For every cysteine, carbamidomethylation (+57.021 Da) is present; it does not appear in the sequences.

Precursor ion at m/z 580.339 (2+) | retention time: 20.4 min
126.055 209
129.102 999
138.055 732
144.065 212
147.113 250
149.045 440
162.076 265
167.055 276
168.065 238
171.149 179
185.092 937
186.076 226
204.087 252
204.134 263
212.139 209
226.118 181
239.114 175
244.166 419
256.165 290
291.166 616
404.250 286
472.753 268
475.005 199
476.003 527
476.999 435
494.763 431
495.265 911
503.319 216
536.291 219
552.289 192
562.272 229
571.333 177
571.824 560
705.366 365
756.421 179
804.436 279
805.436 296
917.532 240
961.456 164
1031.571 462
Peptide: KQDSVVVISGK (almost certain, 98%)
Modified residues: none
Calculated monoisotopic mass: 1158.6608 Da
Share of listed intensity explained: 29%
Backbone bonds with an ion: 6 of 10
Precursor neutral mass: 1158.663 Da
Ion assignments: y1-H2O (129.10) | y1 (147.11) | y2 (204.13) | y3 (291.17) | y4 (404.25) | y5 (503.32) | precursor-H2O^2 (571.33) | precursor-NH3^2 (571.82) | b7 (756.42) | y10 (1031.57)

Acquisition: Recorded for this sample: organism: human gut microbiota; material: fecal microbes (stool). The proteins underwent trypsin digestion. Data were collected with HCD fragmentation on Orbitrap Fusion.